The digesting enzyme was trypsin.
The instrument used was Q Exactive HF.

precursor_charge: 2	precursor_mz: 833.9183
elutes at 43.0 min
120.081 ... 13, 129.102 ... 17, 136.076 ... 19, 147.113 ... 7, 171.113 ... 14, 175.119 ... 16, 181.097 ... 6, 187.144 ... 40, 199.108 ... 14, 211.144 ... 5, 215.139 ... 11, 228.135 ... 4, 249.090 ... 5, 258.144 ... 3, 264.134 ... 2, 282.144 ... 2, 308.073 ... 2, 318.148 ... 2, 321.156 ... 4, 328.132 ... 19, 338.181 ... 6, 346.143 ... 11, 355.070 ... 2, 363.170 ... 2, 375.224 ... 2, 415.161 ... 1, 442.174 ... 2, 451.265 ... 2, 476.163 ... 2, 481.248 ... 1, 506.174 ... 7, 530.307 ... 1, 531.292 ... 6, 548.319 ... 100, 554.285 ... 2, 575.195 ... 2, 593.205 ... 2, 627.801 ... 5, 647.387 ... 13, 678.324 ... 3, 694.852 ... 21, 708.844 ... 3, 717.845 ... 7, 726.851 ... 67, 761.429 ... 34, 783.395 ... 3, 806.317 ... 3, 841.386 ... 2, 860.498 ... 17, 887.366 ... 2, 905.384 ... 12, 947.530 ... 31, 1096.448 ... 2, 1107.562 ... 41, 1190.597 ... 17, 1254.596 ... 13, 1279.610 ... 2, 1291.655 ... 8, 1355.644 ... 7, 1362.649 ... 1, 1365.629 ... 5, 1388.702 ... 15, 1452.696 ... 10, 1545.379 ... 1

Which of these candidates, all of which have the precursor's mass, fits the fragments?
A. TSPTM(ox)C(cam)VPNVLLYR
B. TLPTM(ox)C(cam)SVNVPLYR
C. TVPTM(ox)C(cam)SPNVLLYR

Which one? B, TLPTM(ox)C(cam)SVNVPLYR. Matching b and y ions: 4 for A, 18 for B and 4 for C.

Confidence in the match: confident, 99%
Assigned peaks:
136.076	imm(Y)
171.113	int. PT-28
175.119	y1
181.097	int. PT-18
187.144	a2
199.108	int. PT
211.144	int. LP
215.139	b2
249.090	int. TM(ox)
308.073	int. M(ox)C(cam)
321.156	y2-17
328.132	int. PTM(ox)-18
338.181	y2
346.143	int. PTM(ox)
451.265	y3
506.174	int. PTM(ox)C(cam)
530.307	y4-18
531.292	y4-17
548.319	y4
554.285	y9(2+)
593.205	int. PTM(ox)C(cam)S
627.801	y10(2+)
647.387	y5
678.324	y11(2+)
694.852	y12-64(2+)
717.845	y12-18(2+)
726.851	y12(2+)
761.429	y6
783.395	y13(2+)
860.498	y7
947.530	y8
1107.562	y9
1190.597	y10-64
1254.596	y10
1355.644	y11
1388.702	y12-64
1452.696	y12